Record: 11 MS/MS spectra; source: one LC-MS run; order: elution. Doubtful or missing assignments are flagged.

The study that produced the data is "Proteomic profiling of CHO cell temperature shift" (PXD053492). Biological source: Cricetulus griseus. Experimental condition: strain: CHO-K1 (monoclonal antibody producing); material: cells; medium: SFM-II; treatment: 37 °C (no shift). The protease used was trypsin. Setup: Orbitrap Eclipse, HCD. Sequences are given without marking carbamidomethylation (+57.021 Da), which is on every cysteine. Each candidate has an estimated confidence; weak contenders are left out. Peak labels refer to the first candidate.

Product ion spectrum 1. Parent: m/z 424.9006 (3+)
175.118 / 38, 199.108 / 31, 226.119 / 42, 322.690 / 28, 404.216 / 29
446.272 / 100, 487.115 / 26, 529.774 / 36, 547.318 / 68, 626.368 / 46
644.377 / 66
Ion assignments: 175.118: y1+, 199.108: int(TP), 322.690: y6++, 446.272: y4+, 547.318: y5+, 626.368: y6-H2O+, 644.377: y6+
Best match: TNKPSTPTTAVR
How sure: 90%
Theoretical neutral mass: 1271.6834 Da
Precursor mass error: -2.7 ppm
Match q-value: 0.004
Source protein: Spastin (Spast, A0A9J7JY99)
Residues: 296-307
Observed mass: 1271.680 Da

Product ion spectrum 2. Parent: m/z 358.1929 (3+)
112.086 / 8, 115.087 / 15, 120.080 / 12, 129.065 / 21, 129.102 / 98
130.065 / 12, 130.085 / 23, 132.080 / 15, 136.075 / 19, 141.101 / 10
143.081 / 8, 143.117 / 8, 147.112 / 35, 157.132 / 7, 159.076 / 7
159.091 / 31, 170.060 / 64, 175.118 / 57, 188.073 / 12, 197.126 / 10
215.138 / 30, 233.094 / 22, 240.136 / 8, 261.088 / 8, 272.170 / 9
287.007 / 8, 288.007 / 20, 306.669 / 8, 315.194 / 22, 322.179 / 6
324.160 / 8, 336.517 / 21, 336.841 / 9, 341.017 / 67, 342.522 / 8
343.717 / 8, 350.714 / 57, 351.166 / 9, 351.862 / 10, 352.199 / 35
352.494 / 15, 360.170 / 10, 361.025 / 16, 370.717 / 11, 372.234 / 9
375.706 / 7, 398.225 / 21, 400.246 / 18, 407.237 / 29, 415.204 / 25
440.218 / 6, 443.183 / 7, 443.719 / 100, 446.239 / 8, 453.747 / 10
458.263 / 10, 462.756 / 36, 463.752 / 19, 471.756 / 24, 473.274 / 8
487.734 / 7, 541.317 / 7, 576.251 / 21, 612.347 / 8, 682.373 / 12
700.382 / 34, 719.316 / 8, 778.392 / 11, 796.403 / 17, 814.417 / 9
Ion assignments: no assignments
Best match: no peptide assigned
Observed mass: 1071.557 Da

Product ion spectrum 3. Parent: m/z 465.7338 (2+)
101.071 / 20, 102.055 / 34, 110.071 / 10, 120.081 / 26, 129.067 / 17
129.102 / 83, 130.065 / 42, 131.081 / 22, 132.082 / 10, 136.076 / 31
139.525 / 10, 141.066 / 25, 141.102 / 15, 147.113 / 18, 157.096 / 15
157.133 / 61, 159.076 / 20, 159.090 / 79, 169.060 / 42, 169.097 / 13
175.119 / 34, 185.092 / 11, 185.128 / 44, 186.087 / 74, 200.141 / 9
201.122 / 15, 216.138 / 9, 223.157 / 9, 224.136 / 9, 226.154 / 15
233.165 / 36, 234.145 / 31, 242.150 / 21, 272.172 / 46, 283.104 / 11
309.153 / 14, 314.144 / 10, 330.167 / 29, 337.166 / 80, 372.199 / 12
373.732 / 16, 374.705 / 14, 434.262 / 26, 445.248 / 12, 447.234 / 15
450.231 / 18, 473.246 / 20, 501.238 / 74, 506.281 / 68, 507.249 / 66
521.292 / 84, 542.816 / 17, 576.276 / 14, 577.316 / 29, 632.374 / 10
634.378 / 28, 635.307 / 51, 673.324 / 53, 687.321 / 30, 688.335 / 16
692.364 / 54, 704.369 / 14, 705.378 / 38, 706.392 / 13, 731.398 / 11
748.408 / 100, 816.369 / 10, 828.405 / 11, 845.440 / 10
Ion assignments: no assignments
Best match: unassigned
Observed mass: 929.453 Da
Several fragments fit a peptide of similar m/z: SRQEWESAGQQAPHPR, charge 4, m/z 466.73; its peaks: 175.119: y1+, 272.172: y2+, 372.199: b3+, 501.238: b4+, 506.281: y4+, 577.316: y5+, 687.321: b5+, 705.378: y6+, 816.369: b6+

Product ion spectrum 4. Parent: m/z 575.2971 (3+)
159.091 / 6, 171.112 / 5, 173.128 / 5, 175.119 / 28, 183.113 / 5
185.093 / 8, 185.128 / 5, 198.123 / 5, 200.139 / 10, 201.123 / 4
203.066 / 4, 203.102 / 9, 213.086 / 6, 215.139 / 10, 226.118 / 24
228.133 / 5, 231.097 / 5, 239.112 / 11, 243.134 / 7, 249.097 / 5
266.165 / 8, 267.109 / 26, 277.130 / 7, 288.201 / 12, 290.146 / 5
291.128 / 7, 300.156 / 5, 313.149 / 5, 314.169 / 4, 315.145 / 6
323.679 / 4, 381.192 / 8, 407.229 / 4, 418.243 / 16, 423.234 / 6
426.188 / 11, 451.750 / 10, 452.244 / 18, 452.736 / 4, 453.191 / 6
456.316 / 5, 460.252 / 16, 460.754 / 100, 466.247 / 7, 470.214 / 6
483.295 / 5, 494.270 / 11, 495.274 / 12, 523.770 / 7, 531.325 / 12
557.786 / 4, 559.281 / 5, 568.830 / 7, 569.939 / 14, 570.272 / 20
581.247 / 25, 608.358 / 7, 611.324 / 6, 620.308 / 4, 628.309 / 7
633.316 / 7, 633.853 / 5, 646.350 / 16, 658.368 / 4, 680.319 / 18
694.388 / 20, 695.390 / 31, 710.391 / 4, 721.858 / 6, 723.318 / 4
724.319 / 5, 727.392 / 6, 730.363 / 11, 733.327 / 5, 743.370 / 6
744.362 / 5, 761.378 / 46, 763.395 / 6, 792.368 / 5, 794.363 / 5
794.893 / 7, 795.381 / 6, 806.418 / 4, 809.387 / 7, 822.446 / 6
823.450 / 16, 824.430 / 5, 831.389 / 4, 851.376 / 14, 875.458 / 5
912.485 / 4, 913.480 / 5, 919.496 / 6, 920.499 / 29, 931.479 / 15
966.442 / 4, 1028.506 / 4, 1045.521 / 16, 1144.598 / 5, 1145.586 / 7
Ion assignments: no assignments
Best match: no peptide assigned
Observed mass: 1722.869 Da
Several fragments fit a peptide of similar m/z: HEWQVNGLDDIKDR, charge 3, m/z 575.61; its peaks: 175.119: y1+, 267.109: b2+, 290.146: y2+, 418.243: y3+, 453.191: b3+, 531.325: y4+, 581.247: b4+, 646.350: y5+, 680.319: b5+, 761.378: y6+, 794.363: b6+, 851.376: b7+, 931.479: y8+, 1045.521: y9+, 1144.598: y10+

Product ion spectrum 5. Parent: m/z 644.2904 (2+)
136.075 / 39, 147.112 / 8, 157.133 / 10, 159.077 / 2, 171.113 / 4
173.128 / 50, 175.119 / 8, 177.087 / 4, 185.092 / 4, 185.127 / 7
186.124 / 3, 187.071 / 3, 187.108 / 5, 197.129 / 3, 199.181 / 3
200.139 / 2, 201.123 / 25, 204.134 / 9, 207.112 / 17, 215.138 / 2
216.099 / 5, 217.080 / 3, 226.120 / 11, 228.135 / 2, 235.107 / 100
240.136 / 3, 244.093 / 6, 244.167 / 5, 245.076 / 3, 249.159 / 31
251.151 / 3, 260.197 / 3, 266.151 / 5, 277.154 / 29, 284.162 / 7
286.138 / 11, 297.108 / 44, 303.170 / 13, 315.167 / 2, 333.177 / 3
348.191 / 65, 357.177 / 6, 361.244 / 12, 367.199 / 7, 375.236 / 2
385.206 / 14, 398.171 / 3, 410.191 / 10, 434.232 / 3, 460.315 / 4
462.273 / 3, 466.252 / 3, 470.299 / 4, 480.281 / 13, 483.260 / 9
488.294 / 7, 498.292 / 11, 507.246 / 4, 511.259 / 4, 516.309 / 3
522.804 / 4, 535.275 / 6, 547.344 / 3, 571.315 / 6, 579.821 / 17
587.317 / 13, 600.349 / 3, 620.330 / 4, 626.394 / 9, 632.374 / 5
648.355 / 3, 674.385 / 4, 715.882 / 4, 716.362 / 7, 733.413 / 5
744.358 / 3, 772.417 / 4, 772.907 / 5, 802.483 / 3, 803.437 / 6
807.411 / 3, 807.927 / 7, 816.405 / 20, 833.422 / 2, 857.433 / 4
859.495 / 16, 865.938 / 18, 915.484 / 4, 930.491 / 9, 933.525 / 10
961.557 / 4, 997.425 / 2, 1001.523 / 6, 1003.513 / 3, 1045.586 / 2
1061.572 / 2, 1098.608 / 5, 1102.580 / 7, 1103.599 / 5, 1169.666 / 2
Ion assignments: no assignments
Best match: no reliable match
Observed mass: 1286.566 Da
Several fragments fit a peptide of similar m/z: TVVSGSCAAHSLLITTEGK, charge 3, m/z 644.33; its peaks: 147.112: y1+, 201.123: b2+, 204.134: y2+, 333.177: y3+, 535.275: y5+, 648.355: y6+, 961.557: y9+, 1098.608: y10+

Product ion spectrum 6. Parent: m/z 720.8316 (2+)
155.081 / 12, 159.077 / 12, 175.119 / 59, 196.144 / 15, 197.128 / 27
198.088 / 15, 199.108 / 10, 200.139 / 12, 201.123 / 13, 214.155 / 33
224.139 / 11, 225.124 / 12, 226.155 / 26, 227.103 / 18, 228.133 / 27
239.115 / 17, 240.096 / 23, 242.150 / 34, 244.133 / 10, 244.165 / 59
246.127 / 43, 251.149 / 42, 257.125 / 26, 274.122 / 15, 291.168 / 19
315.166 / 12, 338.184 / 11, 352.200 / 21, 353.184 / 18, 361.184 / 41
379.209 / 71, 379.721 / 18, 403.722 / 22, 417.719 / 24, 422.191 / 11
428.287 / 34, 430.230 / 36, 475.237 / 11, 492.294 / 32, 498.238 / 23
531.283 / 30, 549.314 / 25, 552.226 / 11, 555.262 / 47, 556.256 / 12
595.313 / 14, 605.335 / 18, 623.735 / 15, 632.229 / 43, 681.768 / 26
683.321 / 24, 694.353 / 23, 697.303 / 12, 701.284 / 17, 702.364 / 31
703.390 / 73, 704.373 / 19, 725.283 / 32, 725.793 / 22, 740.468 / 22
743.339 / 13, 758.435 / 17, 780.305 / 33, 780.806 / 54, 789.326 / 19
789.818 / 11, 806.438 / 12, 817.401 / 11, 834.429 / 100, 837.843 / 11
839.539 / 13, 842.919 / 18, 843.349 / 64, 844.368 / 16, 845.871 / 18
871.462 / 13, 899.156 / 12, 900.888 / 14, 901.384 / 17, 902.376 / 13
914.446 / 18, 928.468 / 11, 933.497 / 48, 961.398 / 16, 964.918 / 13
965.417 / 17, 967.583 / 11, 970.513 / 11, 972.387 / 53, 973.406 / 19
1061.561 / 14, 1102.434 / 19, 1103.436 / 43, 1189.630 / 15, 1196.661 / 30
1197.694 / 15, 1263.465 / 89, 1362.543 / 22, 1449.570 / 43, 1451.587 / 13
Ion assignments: no assignments
Best match: not identified
Observed mass: 1439.649 Da
Several fragments fit a peptide of similar m/z: IHQIGPGMVQQIQSVCMECQGHGER, charge 4, m/z 720.59; its peaks: 175.119: y1+, 251.149: b2+, 361.184: y3+, 379.209: b3+, 492.294: b4+, 549.314: b5+, 555.262: y5+, 683.321: y6+, 703.390: b7+, 834.429: b8+, 843.349: y7+, 933.497: b9+, 1061.561: b10+, 1103.436: y9+, 1263.465: y10+, 1362.543: y11+, 1449.570: y12+

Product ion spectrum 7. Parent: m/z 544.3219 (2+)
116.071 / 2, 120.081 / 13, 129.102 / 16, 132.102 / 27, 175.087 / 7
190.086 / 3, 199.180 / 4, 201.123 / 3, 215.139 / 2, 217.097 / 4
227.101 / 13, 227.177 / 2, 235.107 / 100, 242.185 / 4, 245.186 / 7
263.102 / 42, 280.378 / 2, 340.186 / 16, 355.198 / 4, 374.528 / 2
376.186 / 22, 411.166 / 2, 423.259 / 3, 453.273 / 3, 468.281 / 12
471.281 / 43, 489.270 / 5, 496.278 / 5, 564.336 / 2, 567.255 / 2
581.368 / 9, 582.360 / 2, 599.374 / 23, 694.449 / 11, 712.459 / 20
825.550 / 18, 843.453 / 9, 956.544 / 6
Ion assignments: no assignments
Best match: not identified
Observed mass: 1086.629 Da

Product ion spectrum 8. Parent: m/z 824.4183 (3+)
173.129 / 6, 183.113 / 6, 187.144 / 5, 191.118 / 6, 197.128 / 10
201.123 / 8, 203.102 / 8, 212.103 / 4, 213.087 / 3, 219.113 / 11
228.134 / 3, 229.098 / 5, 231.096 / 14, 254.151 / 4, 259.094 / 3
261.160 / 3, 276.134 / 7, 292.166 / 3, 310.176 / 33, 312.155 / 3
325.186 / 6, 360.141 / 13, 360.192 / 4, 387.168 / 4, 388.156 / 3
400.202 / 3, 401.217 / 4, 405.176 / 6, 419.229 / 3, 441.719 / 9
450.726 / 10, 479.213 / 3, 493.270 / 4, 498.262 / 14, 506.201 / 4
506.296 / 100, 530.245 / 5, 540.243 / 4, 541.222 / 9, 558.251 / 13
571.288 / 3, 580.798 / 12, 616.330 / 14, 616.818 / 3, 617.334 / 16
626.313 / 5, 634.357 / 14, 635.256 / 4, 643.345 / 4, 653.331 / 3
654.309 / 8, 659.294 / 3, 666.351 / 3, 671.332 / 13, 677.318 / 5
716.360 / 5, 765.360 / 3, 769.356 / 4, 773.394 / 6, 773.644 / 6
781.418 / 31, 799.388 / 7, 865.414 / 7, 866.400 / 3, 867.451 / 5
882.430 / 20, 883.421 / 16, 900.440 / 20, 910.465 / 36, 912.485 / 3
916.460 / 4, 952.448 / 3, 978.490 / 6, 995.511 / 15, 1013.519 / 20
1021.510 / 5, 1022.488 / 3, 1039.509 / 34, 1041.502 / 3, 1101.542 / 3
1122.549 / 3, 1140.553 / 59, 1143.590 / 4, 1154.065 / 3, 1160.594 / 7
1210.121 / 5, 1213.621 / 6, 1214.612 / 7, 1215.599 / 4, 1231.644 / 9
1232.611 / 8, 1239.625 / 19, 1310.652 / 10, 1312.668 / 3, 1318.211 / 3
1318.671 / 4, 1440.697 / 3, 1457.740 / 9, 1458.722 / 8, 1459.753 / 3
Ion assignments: no assignments
Best match: unknown
Observed mass: 2470.233 Da

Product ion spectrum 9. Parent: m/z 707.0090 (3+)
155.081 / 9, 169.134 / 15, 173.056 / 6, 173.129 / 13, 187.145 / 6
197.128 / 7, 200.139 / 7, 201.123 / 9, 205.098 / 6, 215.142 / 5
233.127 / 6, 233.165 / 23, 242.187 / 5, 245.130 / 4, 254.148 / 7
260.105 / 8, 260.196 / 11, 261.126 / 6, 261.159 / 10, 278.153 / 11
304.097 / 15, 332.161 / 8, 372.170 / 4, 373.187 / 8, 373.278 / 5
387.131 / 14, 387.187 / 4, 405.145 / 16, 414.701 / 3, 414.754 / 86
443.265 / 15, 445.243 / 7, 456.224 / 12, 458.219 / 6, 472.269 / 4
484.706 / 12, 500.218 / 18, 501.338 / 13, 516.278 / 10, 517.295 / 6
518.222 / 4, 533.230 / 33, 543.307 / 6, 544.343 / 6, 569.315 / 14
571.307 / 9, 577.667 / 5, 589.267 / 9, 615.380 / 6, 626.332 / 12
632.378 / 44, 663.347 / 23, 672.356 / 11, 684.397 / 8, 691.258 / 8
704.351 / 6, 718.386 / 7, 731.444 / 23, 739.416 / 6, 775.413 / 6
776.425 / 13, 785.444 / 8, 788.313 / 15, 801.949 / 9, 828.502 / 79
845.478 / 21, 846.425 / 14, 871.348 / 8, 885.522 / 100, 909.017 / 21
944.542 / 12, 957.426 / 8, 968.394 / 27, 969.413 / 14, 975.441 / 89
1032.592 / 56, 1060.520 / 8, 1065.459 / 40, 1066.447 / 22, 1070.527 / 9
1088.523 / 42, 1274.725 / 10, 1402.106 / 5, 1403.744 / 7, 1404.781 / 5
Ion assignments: no assignments
Best match: not identified
Observed mass: 2118.005 Da
Several fragments fit a peptide of similar m/z: SLPCDICETVVTEAGNLLK, charge 3, m/z 707.02; its peaks: 201.123: b2+, 260.196: y2+, 373.278: y3+, 544.343: y5+, 615.380: y6+, 845.478: y8+, 944.542: y9+

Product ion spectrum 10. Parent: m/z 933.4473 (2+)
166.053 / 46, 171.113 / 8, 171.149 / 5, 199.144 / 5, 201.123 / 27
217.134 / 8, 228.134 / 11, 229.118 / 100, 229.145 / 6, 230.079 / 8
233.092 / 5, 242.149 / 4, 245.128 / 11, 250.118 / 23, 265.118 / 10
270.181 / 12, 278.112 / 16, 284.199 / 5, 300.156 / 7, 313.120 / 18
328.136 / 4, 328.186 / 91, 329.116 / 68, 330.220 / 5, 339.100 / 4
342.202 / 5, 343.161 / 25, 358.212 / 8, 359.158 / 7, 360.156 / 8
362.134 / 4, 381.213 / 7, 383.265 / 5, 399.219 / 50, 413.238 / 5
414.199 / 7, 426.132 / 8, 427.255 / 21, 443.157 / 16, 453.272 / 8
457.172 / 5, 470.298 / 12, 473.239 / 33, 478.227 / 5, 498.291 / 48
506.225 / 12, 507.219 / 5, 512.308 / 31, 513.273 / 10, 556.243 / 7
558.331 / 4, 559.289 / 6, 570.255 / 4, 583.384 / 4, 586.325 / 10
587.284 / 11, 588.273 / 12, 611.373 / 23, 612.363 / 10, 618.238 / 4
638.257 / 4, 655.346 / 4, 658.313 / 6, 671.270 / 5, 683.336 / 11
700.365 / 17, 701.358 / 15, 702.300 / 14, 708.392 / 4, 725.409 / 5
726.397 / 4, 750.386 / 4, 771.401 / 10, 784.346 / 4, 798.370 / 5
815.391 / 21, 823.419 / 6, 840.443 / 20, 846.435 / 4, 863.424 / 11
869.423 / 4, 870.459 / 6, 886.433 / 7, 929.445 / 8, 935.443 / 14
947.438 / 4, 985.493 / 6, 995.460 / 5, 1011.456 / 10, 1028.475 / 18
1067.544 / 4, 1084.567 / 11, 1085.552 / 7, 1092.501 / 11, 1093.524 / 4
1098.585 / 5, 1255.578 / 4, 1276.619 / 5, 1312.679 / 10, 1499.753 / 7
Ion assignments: no assignments
Best match: not identified
Observed mass: 1864.880 Da

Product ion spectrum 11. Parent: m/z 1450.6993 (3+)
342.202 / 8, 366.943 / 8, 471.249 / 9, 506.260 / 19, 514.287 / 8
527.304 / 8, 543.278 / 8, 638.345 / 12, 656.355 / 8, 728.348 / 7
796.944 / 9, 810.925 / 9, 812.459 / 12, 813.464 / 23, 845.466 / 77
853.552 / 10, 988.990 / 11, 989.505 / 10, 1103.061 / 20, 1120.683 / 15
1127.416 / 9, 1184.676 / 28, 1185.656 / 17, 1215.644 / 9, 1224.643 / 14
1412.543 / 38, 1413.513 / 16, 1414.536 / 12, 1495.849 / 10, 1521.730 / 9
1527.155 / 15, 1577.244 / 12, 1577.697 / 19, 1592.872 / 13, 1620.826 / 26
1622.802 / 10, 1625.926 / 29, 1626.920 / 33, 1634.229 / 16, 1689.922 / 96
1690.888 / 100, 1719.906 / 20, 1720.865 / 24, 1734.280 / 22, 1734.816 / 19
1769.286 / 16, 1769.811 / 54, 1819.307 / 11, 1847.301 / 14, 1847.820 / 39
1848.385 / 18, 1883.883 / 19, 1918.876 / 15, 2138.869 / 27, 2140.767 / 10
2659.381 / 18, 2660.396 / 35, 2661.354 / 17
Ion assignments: no assignments
Best match: unidentified
Observed mass: 4349.076 Da